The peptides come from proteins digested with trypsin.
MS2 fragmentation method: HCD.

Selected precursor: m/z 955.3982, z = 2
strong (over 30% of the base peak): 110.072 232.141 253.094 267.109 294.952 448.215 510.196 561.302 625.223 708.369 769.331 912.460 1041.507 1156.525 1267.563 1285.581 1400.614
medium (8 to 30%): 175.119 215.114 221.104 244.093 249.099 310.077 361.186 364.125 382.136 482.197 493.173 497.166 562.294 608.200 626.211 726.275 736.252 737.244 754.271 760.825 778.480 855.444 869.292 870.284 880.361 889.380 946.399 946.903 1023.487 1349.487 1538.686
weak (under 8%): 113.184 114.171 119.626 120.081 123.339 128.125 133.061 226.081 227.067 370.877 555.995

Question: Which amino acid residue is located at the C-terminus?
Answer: R, arginine.

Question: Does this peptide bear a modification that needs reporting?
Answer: No.

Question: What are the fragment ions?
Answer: 175.119: y1; 232.141: y2; 361.186: y3; 448.215: y4; 561.302: y5; 708.369: y6; 855.444: y7; 912.460: y8; 1041.507: y9; 1156.525: y10; 1285.581: y11; 1400.614: y12; 769.331: y13 2+; 244.093: b2; 510.196: b4; 625.223: b5; 754.271: b6; 869.292: b7; 1349.487: b11; 215.114: y2-NH3; 1023.487: y9-H2O; 1267.563: y11-H2O; 760.825: y13-NH3 2+; 889.380: y15-NH3 2+; 226.081: b2-H2O; 227.067: b2-NH3; 493.173: b4-NH3; 608.200: b5-NH3; 736.252: b6-H2O; 737.244: b6-NH3; 482.197: a4; 726.275: a6; 946.399: prec-H2O 2+; 249.099: internal EH-H2O; 253.094: internal HD; 267.109: internal EH; 364.125: internal EHD-H2O; 382.136: internal EHD; 497.166: internal HDED; 110.072: immonium H; 120.081: immonium F; 946.903: prec-H2O 2+ iso1

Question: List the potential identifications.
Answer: DQEHDEDEGFFLSEGR
Estimated probability: 0.99
Alternative assignments: none